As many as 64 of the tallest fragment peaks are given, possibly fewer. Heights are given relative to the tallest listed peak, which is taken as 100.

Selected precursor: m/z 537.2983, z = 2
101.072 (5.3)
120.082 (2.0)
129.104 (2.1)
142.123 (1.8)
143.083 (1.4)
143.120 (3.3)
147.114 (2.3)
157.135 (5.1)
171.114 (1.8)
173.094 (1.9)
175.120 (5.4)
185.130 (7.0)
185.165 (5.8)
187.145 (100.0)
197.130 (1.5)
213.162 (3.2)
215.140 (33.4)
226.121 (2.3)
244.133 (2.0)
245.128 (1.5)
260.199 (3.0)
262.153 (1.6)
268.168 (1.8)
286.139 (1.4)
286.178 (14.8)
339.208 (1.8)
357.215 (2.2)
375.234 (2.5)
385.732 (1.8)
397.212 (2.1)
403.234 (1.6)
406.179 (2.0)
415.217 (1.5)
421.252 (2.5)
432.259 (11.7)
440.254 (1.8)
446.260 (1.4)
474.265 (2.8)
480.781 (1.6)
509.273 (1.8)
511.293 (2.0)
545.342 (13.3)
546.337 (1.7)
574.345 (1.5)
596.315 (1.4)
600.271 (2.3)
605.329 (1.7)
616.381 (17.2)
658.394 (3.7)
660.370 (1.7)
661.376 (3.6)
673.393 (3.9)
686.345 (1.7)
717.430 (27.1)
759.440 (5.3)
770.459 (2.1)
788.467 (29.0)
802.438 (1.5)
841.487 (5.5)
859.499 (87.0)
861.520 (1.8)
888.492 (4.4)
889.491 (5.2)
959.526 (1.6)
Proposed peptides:
- TLGENLADLK (confidence 99%)
Calculated monoisotopic mass: 1072.5764 Da | Backbone bonds with an ion: 6 of 9 | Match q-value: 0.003 | Protein match: Dihydroxy-acid dehydratase (ilvD, A0A4P6HF65) | Order not fixed by the main ion series: T1-L2, N5-L6, A7-D8
Peak labels: {"y_1-H2O": 129.104, "y_1": 147.114, "a_2": 187.145, "b_2-H2O": 197.130, "b_2": 215.140, "y_2": 260.199, "y_3-H2O": 357.215, "y_4": 446.260, "y_6": 673.393, "y_7": 802.438}

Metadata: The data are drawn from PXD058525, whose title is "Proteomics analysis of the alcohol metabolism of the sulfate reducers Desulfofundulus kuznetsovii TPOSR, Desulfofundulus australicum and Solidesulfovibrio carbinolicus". The sample: material: cells; genotype: wild type; treatment: electron donor: ethanol; dose: 20 mM; medium: sulfate basal medium with cobalt and vitamin B12; time: mid-exponential phase. The enzyme used for digestion was trypsin. The instrument in this experiment was Orbitrap Exploris 480; ions were fragmented by HCD.